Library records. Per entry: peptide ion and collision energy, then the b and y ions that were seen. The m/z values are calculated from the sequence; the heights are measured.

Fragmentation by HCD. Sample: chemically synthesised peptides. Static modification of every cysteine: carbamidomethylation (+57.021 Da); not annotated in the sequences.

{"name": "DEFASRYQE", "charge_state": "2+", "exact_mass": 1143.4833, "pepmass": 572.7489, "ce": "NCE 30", "Mz": [148.060,245.077,276.119,392.145,439.182,450.714,463.182,595.283,682.315,706.315,753.353,869.379,900.421,997.437], "intensity": [16,100,3,25,3,6,5,12,69,8,99,8,78,11], "assignment": ["y(1)+","b(2)+","y(2)+","b(3)+","y(3)+","y(7)++","b(4)+","y(4)+","y(5)+","b(6)+","y(6)+","b(7)+","y(7)+","b(8)+"]}

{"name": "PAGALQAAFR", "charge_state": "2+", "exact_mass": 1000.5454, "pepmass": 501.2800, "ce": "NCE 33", "Mz": [169.097,175.119,226.119,297.156,322.187,393.224,410.240,464.262,538.298,592.320,705.404,776.441,833.463,904.500], "intensity": [26,18,25,22,2,6,6,16,2,32,34,13,100,91], "assignment": ["b(2)+","y(1)+","b(3)+","b(4)+","y(2)+","y(3)+","b(5)+","y(4)+","b(6)+","y(5)+","y(6)+","y(7)+","y(8)+","y(9)+"]}

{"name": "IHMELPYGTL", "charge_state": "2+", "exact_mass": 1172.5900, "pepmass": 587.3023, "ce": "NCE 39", "Mz": [132.102,233.150,251.150,290.171,312.662,361.189,382.191,471.231,511.233,521.755,550.287,624.317,721.370,884.433,941.455], "intensity": [33,23,76,2,2,6,43,3,100,2,5,88,8,2,4], "assignment": ["y(1)+","y(2)+","b(2)+","y(3)+","b(5)++","b(6)++","b(3)+","b(8)++","b(4)+","b(9)++","y(5)+","b(5)+","b(6)+","b(7)+","b(8)+"]}

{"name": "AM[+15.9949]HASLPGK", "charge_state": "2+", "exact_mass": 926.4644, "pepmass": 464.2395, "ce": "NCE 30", "Mz": [147.113,204.134,219.080,301.187,355.203,356.139,414.271,427.176,428.721,501.303,572.340,627.292,709.399], "intensity": [40,20,8,100,91,9,8,15,18,16,35,23,56], "assignment": ["y(1)+","y(2)+","b(2)+","y(3)+","y(7)++","b(3)+","y(4)+","b(4)+","y(8)++","y(5)+","y(6)+","b(6)+","y(7)+"]}

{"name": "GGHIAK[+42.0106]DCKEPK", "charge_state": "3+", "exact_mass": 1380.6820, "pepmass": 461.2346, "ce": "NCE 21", "Mz": [147.113,244.166,252.109,303.672,331.171,361.185,365.193,388.684,436.230,473.737,505.248,509.255,565.797,569.769,606.336,618.296,634.327,661.334,721.363,776.361,881.393], "intensity": [5,63,17,2,47,4,9,1,4,3,4,24,32,100,4,9,2,1,20,2,3], "assignment": ["y(1)+","y(2)+","b(3)+","b(6)++","y(5)++","b(7)++","b(4)+","y(6)++","b(5)+","y(7)++","b(9)++","y(8)++","y(9)++","b(10)++","b(6)+","b(11)++","y(10)++","y(5)+","b(7)+","y(6)+","b(8)+"]}

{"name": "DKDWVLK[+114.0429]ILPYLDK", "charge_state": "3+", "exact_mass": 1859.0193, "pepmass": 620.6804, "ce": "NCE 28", "Mz": [147.113,244.129,262.140,318.174,359.156,374.716,375.224,500.267,538.287,545.235,552.327,556.809,608.869,613.351,635.340,644.304,658.403,743.409,748.424,751.443,757.388,808.956,861.508,999.526,1103.646,1112.610,1216.730,1225.694], "intensity": [3,4,4,8,6,3,7,13,4,8,19,13,17,8,100,21,2,2,36,2,25,2,35,11,5,9,2,3], "assignment": ["y(1)+","b(2)+","y(2)+","y(5)++","b(3)+","y(6)++","y(3)+","b(7)++","y(4)+","b(4)+","y(8)++","b(8)++","y(9)++","b(9)++","y(5)+","b(5)+","y(10)++","b(11)++","y(6)+","y(11)++","b(6)+","y(12)++","y(7)+","b(7)+","y(8)+","b(8)+","y(9)+","b(9)+"]}

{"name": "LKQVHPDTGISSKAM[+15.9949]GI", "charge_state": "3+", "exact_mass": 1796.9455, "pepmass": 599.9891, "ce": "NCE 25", "Mz": [242.186,409.730,460.253,488.764,545.306,596.798,606.372,622.323,665.327,709.355,714.861,778.891,805.422,842.938,976.521,980.508,1192.588], "intensity": [25,33,8,25,33,100,58,17,33,67,17,92,8,33,8,17,8], "assignment": ["b(2)+","b(7)++","b(8)++","b(9)++","b(10)++","y(12)++","b(5)+","y(6)+","y(13)++","y(7)+","y(14)++","y(15)++","b(15)++","y(16)++","b(9)+","y(10)+","y(12)+"]}

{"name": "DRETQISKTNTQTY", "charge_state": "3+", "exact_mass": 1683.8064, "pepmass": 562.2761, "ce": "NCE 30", "Mz": [182.081,272.135,283.129,315.646,372.188,401.178,415.704,502.226,530.275,587.297,626.278,630.284,637.820,701.850,727.326,743.368,752.374,830.400,855.421,942.453,958.495,1059.543], "intensity": [100,2,79,13,6,4,4,21,6,22,3,78,21,26,4,87,9,25,3,8,8,2], "assignment": ["y(1)+","b(2)+","y(2)+","b(5)++","b(6)++","b(3)+","b(7)++","b(4)+","b(9)++","b(10)++","y(5)+","b(5)+","b(11)++","b(12)++","y(6)+","b(6)+","b(13)++","b(7)+","y(7)+","y(8)+","b(8)+","b(9)+"]}

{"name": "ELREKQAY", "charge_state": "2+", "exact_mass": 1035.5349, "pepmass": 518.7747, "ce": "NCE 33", "Mz": [182.081,253.118,328.690,392.719,399.235,428.238,454.253,528.278,656.373,784.431,794.416,855.468], "intensity": [100,62,9,57,15,83,31,18,91,67,12,18], "assignment": ["y(1)+","y(2)+","b(5)++","b(6)++","b(3)+","b(7)++","y(7)++","b(4)+","b(5)+","b(6)+","y(6)+","b(7)+"]}

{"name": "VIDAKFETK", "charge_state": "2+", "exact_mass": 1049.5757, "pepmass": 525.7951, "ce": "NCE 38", "Mz": [147.113,213.160,248.160,328.187,377.203,419.719,476.261,524.271,652.366,723.404,838.430,951.515], "intensity": [100,30,72,19,7,12,17,63,31,35,100,16], "assignment": ["y(1)+","b(2)+","y(2)+","b(3)+","y(3)+","y(7)++","y(8)++","y(4)+","y(5)+","y(6)+","y(7)+","y(8)+"]}

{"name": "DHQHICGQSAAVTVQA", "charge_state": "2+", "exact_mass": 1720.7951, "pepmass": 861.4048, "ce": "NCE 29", "Mz": [218.114,253.093,317.182,418.230,488.706,518.211,532.222,567.741,603.259,631.295,652.794,671.333,703.318,752.852,791.325,816.881,976.405,1063.437,1134.474,1205.512,1304.580,1405.628], "intensity": [38,6,9,5,7,10,13,43,100,10,29,3,25,8,8,9,10,4,8,14,16,4], "assignment": ["y(2)+","b(2)+","y(3)+","y(4)+","b(8)++","b(4)+","b(9)++","b(10)++","b(11)++","b(5)+","b(12)++","y(13)++","b(13)++","b(14)++","b(6)+","b(15)++","b(8)+","b(9)+","b(10)+","b(11)+","b(12)+","b(13)+"]}

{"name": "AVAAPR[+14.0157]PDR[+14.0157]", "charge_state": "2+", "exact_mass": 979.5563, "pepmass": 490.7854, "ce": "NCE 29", "Mz": [171.113,189.135,242.150,313.187,334.696,370.214,401.214,405.733,455.267,580.357,668.384,792.436,810.458], "intensity": [44,99,70,16,16,9,18,16,4,5,5,100,18], "assignment": ["b(2)+","y(1)+","b(3)+","b(4)+","y(5)++","y(6)++","y(3)+","y(7)++","y(8)++","b(6)+","y(5)+","b(8)+","y(7)+"]}

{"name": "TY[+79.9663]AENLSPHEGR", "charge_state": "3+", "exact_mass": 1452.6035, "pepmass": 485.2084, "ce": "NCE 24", "Mz": [175.119,232.140,249.625,298.151,341.667,345.085,361.183,416.122,455.230,498.242,519.752,545.164,555.270,595.295,659.207,676.785,682.327,772.291,859.323,909.454], "intensity": [5,4,11,58,16,39,9,5,15,9,10,5,63,100,40,29,23,15,4,5], "assignment": ["y(1)+","y(2)+","y(4)++","y(5)++","y(6)++","b(2)+","y(3)+","b(3)+","y(8)++","y(4)+","y(9)++","b(4)+","y(10)++","y(5)+","b(5)+","y(11)++","y(6)+","b(6)+","b(7)+","y(8)+"]}